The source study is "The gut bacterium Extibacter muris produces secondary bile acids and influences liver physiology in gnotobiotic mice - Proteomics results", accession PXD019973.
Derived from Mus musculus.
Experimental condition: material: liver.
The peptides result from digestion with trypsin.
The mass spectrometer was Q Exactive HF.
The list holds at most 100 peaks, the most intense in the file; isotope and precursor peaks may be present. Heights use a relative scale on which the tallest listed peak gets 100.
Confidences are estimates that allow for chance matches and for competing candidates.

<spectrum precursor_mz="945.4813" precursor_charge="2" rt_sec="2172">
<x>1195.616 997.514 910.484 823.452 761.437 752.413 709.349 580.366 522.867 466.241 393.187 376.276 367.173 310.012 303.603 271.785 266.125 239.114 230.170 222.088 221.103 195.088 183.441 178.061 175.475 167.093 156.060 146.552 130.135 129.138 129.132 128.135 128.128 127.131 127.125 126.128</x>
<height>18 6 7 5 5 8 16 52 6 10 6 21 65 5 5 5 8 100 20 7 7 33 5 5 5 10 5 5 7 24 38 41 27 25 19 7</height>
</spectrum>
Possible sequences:
1. THQVSAAPTSSAGDGFK(+229.16), 99%
Modifications: a TMT 6/10/11-plex tag on K17
Molecular formula: C78[13C]4H129N22[15N]O28
Explained intensity: 81%
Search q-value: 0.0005
From protein: Sterol carrier protein 2 (Scp2, P32020)
Protein positions: 416-432
Organism: Mus musculus
Neutral mass: 1888.948 Da
Residues the ladder does not order: T1-H2, S5-A7, P8-T9, G13-D14, G15-F16
Ions assigned: 239.114 (b2), 367.173 (b3), 580.366 (y3), 128.135 (tag reporter), 129.132 (tag reporter), 128.128 (tag reporter), 127.131 (tag reporter), 129.138 (tag reporter), 376.276 (y1), 230.170 (tag ion), 127.125 (tag reporter), 1195.616 (y10), 466.241 (b4), 266.125 (int HQ), 752.413 (y5), 126.128 (tag reporter), 130.135 (tag reporter), 910.484 (y7), 221.103 (b2-18), 997.514 (y8), 823.452 (y6)